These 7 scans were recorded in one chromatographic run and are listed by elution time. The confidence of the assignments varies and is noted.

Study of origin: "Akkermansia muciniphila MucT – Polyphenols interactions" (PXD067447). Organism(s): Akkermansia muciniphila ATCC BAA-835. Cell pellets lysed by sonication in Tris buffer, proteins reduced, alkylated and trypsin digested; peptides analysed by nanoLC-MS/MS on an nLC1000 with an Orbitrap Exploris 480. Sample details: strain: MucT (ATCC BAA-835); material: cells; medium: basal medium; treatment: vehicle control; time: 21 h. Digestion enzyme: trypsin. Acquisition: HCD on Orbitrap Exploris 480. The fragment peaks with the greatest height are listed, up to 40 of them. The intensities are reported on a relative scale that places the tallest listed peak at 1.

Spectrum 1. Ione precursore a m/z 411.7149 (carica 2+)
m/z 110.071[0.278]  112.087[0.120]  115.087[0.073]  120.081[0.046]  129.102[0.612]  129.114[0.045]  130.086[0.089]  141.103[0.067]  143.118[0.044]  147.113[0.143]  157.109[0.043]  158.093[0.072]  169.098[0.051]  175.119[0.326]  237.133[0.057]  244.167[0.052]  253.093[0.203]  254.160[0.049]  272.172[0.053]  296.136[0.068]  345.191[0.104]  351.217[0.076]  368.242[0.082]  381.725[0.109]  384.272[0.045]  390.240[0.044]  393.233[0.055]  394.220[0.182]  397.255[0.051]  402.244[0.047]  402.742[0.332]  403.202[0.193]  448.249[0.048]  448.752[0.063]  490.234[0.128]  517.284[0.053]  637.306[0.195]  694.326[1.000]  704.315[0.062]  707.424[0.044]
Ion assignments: nothing assigned
Top candidate: no confident match

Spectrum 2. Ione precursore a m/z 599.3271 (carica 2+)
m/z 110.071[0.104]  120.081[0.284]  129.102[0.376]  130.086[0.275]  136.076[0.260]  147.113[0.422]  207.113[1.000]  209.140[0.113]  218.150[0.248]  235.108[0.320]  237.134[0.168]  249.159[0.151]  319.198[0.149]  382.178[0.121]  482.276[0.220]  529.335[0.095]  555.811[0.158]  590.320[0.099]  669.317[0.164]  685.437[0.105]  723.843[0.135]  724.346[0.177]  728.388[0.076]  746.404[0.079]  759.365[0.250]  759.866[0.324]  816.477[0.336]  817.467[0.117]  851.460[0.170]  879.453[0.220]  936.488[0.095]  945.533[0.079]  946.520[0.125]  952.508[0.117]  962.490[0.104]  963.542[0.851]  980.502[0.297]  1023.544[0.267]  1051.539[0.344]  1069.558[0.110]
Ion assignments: y1 (147.113) | y7 (746.404) | y9 (1069.558) | b9 (1051.539) | y1-H2O (129.102) | y1-NH3 (130.086) | y7-H2O (728.388) | a9 (1023.544) | precursor-H2O++ (590.320) | H immonium (110.071)
Top candidate: KHWEATVAQK (very low, 35%) / none of these (medium, 65%)

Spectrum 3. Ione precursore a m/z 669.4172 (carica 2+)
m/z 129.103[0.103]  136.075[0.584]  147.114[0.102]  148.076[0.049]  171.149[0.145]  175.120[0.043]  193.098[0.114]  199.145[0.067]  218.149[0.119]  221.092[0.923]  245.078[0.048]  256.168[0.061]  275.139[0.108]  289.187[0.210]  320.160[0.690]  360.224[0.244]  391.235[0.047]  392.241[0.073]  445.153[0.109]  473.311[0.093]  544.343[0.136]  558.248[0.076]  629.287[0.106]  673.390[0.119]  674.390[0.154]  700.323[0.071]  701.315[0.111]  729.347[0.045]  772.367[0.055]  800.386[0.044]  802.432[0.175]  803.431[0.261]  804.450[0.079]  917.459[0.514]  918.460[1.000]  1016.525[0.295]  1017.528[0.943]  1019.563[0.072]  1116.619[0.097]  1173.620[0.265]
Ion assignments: nothing assigned
Top candidate: no confident match
Seems to contain ions of: YGVVDEEALAAAK (2+, m/z 668.34): y1 (147.114) | y2 (218.149) | b2 (221.092) | y3 (289.187) | b3 (320.160) | y4 (360.224) | y5 (473.311) | y6 (544.343) | y7 (673.390) | y8 (802.432) | y9 (917.459) | y10 (1016.525)

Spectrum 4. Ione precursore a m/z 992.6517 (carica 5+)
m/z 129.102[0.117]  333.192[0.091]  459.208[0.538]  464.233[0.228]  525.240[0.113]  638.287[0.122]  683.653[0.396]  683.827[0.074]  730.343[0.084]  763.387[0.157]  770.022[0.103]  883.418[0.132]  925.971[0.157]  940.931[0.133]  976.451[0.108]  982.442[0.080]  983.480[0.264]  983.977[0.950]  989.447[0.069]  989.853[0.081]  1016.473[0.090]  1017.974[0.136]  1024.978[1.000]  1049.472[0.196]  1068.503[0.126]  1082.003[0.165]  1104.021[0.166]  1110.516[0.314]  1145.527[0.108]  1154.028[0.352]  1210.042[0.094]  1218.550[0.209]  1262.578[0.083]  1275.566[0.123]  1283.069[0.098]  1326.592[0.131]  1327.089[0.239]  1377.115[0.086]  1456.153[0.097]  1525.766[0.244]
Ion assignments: nothing assigned
Top candidate: no peptide assigned

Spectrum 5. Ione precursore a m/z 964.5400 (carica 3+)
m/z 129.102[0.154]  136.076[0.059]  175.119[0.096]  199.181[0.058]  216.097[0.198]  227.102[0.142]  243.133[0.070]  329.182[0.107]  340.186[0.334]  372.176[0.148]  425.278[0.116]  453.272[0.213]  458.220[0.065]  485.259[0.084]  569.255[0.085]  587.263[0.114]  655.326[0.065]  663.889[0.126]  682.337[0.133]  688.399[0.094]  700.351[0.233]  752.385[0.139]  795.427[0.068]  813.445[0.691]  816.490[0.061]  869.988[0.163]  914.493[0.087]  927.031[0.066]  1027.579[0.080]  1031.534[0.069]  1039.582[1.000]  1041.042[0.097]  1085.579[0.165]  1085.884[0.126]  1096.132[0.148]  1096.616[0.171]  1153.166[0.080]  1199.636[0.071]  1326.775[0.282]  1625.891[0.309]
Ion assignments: y1 (175.119) | y6 (688.399) | y7 (816.490) | y12 (1326.775) | y12++ (663.889) | y15 (1625.891) | y16++ (869.988) | y19++ (1039.582) | y20++ (1096.132) | b2 (216.097) | b3 (329.182) | b4 (458.220) | b5 (587.263) | b6 (700.351) | b7 (813.445) | b5-H2O (569.255) | b6-H2O (682.337) | b7-H2O (795.427) | internal PE (227.102) | internal LE (243.133) | internal LPE (340.186) | internal LEE (372.176) | internal ELLP (453.272) | internal LEEL (485.259)
Top candidate: SQLEELLPELLPSDPTQAIKGTELIR isolated at M+1 (fairly high, 90%)
Modified residues: none

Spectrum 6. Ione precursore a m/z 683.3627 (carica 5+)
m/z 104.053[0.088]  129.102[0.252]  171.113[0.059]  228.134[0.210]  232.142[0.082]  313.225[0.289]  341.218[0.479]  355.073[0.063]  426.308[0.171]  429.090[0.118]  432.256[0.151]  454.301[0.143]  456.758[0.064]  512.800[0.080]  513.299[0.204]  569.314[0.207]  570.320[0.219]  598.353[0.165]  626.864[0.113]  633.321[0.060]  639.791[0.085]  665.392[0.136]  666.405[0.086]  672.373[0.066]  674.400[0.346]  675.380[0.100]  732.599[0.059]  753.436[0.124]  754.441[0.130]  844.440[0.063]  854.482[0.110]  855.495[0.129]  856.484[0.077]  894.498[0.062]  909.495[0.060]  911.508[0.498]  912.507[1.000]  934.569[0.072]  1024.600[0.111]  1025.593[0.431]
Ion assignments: nothing assigned
Top candidate: no peptide assigned

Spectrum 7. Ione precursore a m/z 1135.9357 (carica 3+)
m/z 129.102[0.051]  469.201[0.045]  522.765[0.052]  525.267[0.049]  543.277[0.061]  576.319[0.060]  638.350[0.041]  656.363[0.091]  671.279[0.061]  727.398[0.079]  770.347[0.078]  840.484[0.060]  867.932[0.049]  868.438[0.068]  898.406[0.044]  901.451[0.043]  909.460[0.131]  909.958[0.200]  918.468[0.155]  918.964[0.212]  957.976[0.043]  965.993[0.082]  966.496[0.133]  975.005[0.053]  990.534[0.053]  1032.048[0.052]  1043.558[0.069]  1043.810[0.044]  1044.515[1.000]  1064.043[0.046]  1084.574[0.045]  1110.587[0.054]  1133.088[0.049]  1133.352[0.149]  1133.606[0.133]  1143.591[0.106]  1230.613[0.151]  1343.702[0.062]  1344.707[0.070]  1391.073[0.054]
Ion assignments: nothing assigned
Top candidate: not identified
Seems to contain ions of: ALTEAGIAIENKNFFDTLLLSVPGQADAMVQK (3+, m/z 1135.60): b6 (543.277) | y5 (576.319) | b7 (656.363) | b8 (727.398) | b9 (840.484) | y10 (1044.515) | y12 (1230.613) | y13 (1343.702)